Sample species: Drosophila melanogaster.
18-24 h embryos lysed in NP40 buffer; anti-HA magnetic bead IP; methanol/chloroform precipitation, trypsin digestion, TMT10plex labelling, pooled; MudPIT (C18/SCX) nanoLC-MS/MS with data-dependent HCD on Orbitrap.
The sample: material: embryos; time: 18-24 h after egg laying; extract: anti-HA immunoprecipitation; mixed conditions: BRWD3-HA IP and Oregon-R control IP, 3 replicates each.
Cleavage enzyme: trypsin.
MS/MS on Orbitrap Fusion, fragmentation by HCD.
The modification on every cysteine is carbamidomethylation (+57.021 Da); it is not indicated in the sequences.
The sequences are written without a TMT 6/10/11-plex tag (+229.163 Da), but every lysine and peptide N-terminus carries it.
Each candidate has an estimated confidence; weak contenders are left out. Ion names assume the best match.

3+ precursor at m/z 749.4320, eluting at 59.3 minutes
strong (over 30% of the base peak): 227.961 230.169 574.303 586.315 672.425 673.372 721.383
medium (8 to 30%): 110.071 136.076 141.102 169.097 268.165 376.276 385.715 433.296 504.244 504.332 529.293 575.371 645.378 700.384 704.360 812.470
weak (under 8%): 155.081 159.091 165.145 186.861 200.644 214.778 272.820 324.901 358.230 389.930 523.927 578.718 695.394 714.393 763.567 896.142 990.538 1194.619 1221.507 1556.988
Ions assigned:
mz,ion
230.169,cleaved tag
268.165,PAV internal
376.276,y1
433.296,y2
504.332,y3
574.303,b4
575.371,y4
645.378,a5
672.425,y5
673.372,b5
1194.619,b10
Candidates:
1) SGAEVPPPTEPAVLPAAGK | probable
PTMs: only the fixed ones; Error: +0.8 ppm; Backbone bonds with an ion: 8 of 18; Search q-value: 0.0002; Taxon: Drosophila melanogaster; Neutral mass: 2245.274 Da